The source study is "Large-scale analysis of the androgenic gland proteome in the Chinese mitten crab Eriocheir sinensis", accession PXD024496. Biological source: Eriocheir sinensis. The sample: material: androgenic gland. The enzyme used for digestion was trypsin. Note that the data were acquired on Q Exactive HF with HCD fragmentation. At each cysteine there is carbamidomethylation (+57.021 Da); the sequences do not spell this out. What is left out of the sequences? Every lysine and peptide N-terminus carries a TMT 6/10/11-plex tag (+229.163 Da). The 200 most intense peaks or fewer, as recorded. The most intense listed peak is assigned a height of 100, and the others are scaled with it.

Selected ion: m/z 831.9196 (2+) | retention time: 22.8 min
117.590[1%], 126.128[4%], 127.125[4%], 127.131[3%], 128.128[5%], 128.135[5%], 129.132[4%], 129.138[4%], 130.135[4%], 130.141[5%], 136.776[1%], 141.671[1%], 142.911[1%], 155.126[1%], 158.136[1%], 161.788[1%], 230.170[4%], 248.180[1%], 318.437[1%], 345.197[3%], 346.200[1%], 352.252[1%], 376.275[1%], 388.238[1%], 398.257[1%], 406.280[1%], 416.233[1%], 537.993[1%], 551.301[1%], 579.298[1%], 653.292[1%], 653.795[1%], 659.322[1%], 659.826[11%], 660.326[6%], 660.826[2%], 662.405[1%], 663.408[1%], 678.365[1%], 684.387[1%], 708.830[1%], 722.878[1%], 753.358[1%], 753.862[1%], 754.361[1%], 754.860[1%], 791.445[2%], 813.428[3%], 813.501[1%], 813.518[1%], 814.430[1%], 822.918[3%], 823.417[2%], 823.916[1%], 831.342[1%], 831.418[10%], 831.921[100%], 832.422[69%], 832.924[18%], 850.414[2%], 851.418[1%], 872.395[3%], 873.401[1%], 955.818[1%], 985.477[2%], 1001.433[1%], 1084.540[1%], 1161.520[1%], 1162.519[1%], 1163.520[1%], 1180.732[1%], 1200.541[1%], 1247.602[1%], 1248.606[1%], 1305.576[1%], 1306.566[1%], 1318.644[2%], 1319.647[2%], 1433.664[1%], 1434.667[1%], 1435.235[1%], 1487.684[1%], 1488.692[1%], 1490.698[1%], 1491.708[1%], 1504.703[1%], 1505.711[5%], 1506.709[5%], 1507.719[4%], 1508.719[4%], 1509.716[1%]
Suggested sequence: DAYVGDEAQSK with a sodium ion in place of a proton (+21.982 Da); the site is not settled
Certainty: 0.90
Neutral mass: 1661.825 Da
Ions assigned: 831.921: precursor++, 832.422: precursor++ isotope, 832.924: precursor++ 2nd isotope, 659.826: y10++, 660.326: y10++ isotope, 128.135: tag reporter, 128.128: tag reporter, 130.141: tag reporter, 129.138: tag reporter, 230.170: intact tag, 126.128: tag reporter, 130.135: tag reporter, 127.125: tag reporter, 129.132: tag reporter, 813.428: y5, 822.918: precursor-H2O++, 127.131: tag reporter, 345.197: b1, 1318.644: y10, 850.414: b6, 823.417: precursor-H2O++ isotope, 660.826: y10++ 2nd isotope, 1319.647: y10 isotope, 985.477: y7, 579.298: b3, 1084.540: y8, 416.233: b2, 814.430: y5 isotope, 678.365: b4, 851.418: b6 isotope, 1248.606: y9 isotope, 376.275: y1, 1247.602: y9, 823.916: precursor-H2O++ 2nd isotope, 1001.433: b7, 388.238: a2, 662.405: y4, 1200.541: b9, 346.200: b1 isotope, 551.301: a3